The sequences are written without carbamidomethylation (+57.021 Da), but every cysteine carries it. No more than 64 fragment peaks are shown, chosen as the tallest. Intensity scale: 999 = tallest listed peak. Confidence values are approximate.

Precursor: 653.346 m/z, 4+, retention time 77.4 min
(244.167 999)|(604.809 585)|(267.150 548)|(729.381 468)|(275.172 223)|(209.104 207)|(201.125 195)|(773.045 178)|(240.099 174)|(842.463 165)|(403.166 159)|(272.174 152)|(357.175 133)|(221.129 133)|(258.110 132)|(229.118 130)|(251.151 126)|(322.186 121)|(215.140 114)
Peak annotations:
244.167	y2 +PK
729.381	y6
842.463	y7 +L
209.104	b2 +AH
322.186	b3 +I
604.809	b11 2+
201.125	internal-EV-CO
229.118	internal-EV
240.099	internal-EQ-H2O
251.151	internal-HI
258.110	internal-EQ
357.175	internal-QEV
403.166	internal-LCE
Putative IDs:
1. AHIKDAVALCELFNWLEQEVPK (0.90)
PTMs: only the fixed ones; Calculated monoisotopic mass: 2609.3312 Da; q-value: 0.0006; Source protein: Xaa-Pro aminopeptidase 1 (Xpnpep1, Q6P1B1); Location: 333-354; Precursor neutral mass: 2609.355 Da

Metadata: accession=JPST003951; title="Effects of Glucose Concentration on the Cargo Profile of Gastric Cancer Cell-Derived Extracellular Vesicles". Material from Mus musculus was analysed. Recorded for this sample: strain: GAN-KP gastric cancer cells; material: extracellular vesicles from conditioned medium. Digestion was done with trypsin. Measured on Q Exactive.